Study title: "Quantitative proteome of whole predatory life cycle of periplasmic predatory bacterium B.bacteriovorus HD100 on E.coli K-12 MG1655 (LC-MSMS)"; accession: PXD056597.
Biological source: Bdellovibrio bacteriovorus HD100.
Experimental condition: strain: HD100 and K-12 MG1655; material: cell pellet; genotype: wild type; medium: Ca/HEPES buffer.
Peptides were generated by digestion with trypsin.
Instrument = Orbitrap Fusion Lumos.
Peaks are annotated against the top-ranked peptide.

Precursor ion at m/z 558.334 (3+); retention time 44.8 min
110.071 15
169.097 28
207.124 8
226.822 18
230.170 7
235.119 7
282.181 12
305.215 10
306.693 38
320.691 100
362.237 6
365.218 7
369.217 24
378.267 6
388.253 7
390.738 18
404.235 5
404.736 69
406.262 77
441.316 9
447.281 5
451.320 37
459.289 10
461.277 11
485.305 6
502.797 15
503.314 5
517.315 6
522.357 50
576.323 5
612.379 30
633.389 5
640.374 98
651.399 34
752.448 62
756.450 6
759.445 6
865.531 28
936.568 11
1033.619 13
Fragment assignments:
451.320 → y1 +K(tmtpro)
522.357 → y2 +A
651.399 → y3 +E
752.448 → y4 +T
865.531 → y5 +L
936.568 → y6 +A
1033.619 → y7 +P
517.315 → y7++
406.262 → b1 +(tmtpro)-T
503.314 → b2 +P
640.374 → b3 +H
320.691 → b3++
369.217 → b4++ +P
404.736 → b5++ +A
461.277 → b6++ +L
576.323 → b8++ +TE
633.389 → y3-H2O
485.305 → b2-H2O
502.797 → b7-H2O++
378.267 → a1
612.379 → a3
169.097 → internal PA
207.124 → internal PH-CO
235.119 → internal PH
282.181 → internal PAL
110.071 → Imm-H
305.215 → tag ion
Proposed peptides:
  (tmtpro)-TPHPALTEAK(tmtpro) 0.99
Calculated mass: 1671.9805 Da | Backbone bonds with an ion: 9 of 9 | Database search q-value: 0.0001 | Protein: Beta-galactosidase (lacZ, P00722) | Residues: 613-622 | Protein's organism: Escherichia coli | Residues the ladder does not order: none